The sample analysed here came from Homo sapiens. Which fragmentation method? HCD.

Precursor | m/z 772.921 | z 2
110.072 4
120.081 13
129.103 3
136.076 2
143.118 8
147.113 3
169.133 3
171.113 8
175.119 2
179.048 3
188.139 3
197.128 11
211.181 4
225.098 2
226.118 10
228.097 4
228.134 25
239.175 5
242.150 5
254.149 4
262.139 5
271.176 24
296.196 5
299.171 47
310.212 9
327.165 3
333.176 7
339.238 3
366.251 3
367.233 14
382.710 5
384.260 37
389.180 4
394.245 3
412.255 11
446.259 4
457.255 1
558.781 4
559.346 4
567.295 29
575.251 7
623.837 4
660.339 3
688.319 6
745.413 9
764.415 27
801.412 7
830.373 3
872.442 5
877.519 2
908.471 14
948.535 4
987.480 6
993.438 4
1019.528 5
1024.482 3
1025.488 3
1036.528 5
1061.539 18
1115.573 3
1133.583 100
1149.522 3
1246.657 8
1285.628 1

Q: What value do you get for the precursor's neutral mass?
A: Neutral mass: 1543.827 Da; formula: (m/z − 1.00728) × 2.

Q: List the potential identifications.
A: GLGALPQYGELLADK [0.99]

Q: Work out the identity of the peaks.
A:
ion	m/z
y(10)+	1133.583
b(4)+	299.171
a(5)+	384.260
y(10)++	567.295
b(3)+	228.134
a(4)+	271.176
y(8)+	908.471
b(5)+	412.255
int PQ	226.118
y(7)+	745.413
y(11)+	1246.657
b(2)+	171.113
a(2)+	143.118
y(3)+	333.176
int LGA	242.150
y(9)+	1036.528
y(2)+	262.139
y(5)+	559.346
y(11)++	623.837
y(4)+	446.259
y(10)-NH3++	558.781
int PQY	389.180
y(1)+	147.113
b(5)-H2O+	394.245
y(1)-H2O+	129.103
y(10)-H2O+	1115.573
imm Y	136.076

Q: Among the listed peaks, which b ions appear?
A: b2, b3, b4 and b5.

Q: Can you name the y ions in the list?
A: y1, y2, y3, y4, y5, y7, y8, y9, y10 and y11.